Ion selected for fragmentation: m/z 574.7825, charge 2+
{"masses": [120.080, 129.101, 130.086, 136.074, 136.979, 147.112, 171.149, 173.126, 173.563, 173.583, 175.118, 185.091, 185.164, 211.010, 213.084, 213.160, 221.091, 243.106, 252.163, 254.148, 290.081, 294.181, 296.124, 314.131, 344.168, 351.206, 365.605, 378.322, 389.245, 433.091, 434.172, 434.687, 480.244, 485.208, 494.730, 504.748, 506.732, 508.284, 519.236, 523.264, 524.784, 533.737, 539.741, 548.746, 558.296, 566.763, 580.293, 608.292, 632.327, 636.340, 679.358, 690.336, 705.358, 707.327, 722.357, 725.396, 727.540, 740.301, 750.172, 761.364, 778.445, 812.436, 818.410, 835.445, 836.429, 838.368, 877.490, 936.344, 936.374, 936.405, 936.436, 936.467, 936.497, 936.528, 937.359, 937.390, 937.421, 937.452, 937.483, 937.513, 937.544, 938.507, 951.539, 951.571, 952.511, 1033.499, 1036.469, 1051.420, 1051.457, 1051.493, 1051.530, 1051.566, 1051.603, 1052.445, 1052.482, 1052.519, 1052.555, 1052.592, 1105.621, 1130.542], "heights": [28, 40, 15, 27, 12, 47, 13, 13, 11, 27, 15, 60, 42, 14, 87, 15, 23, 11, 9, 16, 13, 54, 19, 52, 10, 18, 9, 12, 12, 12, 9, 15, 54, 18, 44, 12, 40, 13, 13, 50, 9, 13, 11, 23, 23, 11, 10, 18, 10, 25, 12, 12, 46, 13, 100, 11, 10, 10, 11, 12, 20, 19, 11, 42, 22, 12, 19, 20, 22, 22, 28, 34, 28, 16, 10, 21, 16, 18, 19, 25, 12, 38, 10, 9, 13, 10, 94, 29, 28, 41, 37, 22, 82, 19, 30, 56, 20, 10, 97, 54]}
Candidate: PDTLNQGEFK
Confidence: very high
Chemical formula: C50H77N13O18 | Precursor mass error: -0.4 ppm | Matched intensity: 29% | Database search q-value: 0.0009 | Source protein: Protein S100-A9 (S100A9, P06702) | Location: 29-38 | Organism: Homo sapiens | Specificity: one end was not made by the enzyme | Order taken from the database: G7-E8
Explained peaks: 722.357: y6, 213.084: b2, 185.091: a2, 294.181: y2, 480.244: y4, 314.131: b3, 147.112: y1, 835.445: y7, 1051.493: y9, 129.101: y1-H2O, 936.467: y8, 120.080: Imm-F, 296.124: b3-H2O, 608.292: y5, 130.086: y1-NH3, 838.368: b8-NH3, 818.410: y7-NH3, 1033.499: y9-H2O

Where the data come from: Sample organism: Homo sapiens. The sample: material: kidney matrix stone; clinical group: nephrolithiasis; extract: guanidine HCl/EDTA protein extract, tryptic digest. For digestion, trypsin was used. Note that the instrument was Orbitrap Fusion.